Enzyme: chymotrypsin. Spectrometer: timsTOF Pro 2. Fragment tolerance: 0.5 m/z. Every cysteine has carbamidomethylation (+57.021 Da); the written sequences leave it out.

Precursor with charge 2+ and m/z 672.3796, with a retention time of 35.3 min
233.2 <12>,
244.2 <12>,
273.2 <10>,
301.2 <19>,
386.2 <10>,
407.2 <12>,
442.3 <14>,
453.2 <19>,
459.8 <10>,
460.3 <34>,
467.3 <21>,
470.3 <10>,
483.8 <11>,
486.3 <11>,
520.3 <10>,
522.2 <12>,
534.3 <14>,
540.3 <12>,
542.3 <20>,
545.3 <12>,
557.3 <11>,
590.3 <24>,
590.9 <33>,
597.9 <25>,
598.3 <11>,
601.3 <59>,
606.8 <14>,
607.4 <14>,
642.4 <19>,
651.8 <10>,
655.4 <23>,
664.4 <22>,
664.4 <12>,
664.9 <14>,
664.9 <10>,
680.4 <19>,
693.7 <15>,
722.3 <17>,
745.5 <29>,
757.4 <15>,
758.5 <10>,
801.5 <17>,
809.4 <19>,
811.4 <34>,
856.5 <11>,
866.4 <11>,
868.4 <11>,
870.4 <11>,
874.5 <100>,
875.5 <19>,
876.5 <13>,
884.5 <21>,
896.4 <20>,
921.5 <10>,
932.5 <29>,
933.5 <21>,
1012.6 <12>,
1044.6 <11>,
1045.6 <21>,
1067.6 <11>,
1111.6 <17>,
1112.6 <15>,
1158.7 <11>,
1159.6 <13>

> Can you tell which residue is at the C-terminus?
Leucine or isoleucine (L/I)

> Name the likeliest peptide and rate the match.
GQNGISDLVKVTL
Reliability: firm

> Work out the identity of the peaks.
[(233.2, "y2"), (460.3, "y4"), (874.5, "y8"), (1044.6, "y10"), (1158.7, "y11"), (470.3, "b5"), (557.3, "b6"), (884.5, "b9"), (1012.6, "b10"), (1111.6, "b11"), (542.3, "y5-NH3"), (453.2, "b5-NH3"), (540.3, "b6-NH3"), (866.4, "b9-H2O"), (442.3, "a5 or y4-H2O"), (655.4, "y6-NH3 or b7-NH3"), (875.5, "y8 isotope"), (1112.6, "b11 isotope")]

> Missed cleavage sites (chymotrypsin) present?
1 left uncut: after L8.

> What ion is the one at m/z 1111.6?
m/z 1111.6 corresponds to b11, i.e. the first 11 residues (GQNGISDLVKV), charge 1+.